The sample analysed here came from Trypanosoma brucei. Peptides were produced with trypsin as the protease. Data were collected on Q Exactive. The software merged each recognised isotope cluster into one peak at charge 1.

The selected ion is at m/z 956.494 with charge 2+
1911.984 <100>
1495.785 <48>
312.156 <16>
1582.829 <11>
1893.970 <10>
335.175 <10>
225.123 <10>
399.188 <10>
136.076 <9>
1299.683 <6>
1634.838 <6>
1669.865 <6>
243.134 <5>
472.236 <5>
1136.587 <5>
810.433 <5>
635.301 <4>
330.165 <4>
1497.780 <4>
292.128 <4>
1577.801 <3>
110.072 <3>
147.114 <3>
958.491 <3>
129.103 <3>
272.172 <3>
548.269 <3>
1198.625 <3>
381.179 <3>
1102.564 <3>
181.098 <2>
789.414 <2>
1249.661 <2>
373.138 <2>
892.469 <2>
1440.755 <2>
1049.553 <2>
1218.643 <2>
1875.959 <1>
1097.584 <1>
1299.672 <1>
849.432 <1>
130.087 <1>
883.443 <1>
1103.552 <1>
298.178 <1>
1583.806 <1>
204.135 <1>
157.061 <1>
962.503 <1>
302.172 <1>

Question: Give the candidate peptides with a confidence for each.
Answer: (+42.01)-SLSSPVTTMRPQLHGMK (prob. 99%)

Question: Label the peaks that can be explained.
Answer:
  110.07 imm H
  129.10 y1-H2O
  130.09 y1-NH3
  147.11 y1
  225.12 b2-H2O
  243.13 b2
  298.18 int. PVT
  302.17 a3
  312.16 b3-H2O
  330.17 b3
  335.18 y3
  399.19 b4-H2O
  472.24 y4
  789.41 b14++
  810.43 y7
  883.44 b16++
  1097.58 y9
  1102.56 b10
  1198.63 y10
  1299.67 y11
  1440.76 b13
  1495.79 y13
  1577.80 b14
  1582.83 y14
  1634.84 b15
  1669.87 y15
  1911.98 precursor

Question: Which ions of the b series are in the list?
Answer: b2, b3, b10, b13, b14, b15 and b16.